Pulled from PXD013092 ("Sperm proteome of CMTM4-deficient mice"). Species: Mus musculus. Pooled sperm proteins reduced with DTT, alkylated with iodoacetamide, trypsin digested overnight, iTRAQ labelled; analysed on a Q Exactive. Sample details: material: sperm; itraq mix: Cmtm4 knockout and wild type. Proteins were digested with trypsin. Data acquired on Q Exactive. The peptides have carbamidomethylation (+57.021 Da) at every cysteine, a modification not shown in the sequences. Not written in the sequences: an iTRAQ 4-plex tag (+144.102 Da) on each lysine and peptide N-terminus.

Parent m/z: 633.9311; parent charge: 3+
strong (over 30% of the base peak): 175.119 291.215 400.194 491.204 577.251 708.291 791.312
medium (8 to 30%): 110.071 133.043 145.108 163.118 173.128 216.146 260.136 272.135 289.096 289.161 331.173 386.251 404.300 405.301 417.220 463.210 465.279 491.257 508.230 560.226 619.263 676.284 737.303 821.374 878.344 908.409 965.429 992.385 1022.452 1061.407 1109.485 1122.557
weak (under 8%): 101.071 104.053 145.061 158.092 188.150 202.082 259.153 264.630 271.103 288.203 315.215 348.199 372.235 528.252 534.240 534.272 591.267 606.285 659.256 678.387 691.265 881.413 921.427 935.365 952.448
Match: DACQGDSGGSLMCQNR
Assignment confidence: secure
Runners-up: none
Chemical formula: C68[13C]3H118N25[15N]O29S3 | Calculated mass: 1898.7791 Da | Matched intensity: 70% | Backbone bonds with an ion: 15 of 15 | Protein's organism: Mus musculus | Neutral mass: 1898.771 Da | Residues the ladder does not order: none
Marked peaks: 708.291 y5, 577.251 y4, 791.312 b6, 491.204 b3, 400.194 y3-NH3, 175.119 y1, 821.374 y6, 619.263 b4, 417.220 y3, 145.108 intact tag, 1022.452 y9, 1061.407 b10-H2O, 908.409 y7, 331.173 b2, 965.429 y8, 260.136 b1, 463.210 a3, 676.284 b5, 560.226 y4-NH3, 289.161 y2, 1109.485 y10, 992.385 b9, 133.043 C(cam) immonium, 878.344 b7, 289.096 internal CQ, 272.135 y2-NH3, 659.256 b5-NH3, 691.265 y5-NH3, 158.092 y1-NH3, 145.061 internal SG, 935.365 b8, 591.267 a4, 101.071 Q immonium, 104.053 M immonium, 202.082 internal SGG